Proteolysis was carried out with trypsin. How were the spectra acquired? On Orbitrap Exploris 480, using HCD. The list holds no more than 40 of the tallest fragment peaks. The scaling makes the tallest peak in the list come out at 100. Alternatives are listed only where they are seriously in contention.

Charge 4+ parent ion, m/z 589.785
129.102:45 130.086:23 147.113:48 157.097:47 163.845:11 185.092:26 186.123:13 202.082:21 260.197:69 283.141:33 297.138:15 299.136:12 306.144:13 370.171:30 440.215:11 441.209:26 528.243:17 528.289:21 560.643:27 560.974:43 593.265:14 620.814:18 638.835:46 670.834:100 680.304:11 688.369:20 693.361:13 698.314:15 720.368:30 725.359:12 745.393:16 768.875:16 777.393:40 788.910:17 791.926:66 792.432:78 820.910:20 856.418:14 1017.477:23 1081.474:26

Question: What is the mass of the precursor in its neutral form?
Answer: A neutral mass of 2355.111 Da follows from (m/z − 1.00728) × 4.

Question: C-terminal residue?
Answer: The residue is lysine (K).

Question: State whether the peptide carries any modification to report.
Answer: Reportable modification: yes; oxidation on M13.

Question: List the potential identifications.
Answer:
* SPNAASTSSNVTM(+15.99)TRGAANFDIK: 0.99

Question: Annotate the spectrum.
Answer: 129.102 is y1-H2O; 130.086 is y1-NH3; 147.113 is y1; 157.097 is a2; 185.092 is b2; 202.082 is internal SN; 260.197 is y2; 283.141 is internal PNA; 299.136 is b3; 370.171 is b4; 441.209 is b5; 528.243 is b6; 638.835 is y12-CH4SO(2+); 670.834 is y12(2+); 688.369 is y13-CH4SO(2+); 698.314 is b8-H2O; 720.368 is y13(2+); 745.393 is y14-CH4SO(2+); 768.875 is y14-NH3(2+); 777.393 is y14(2+); 788.910 is y15-CH4SO(2+); 820.910 is y15(2+)

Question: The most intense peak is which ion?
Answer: The ion observed at m/z 670.834 is y12(2+). It represents the last 12 residues (TMTRGAANFDIK), charge 2+.

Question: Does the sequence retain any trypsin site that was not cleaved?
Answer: 1, after R15.

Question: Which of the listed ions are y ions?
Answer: y1, y2, y12, y13, y14 and y15.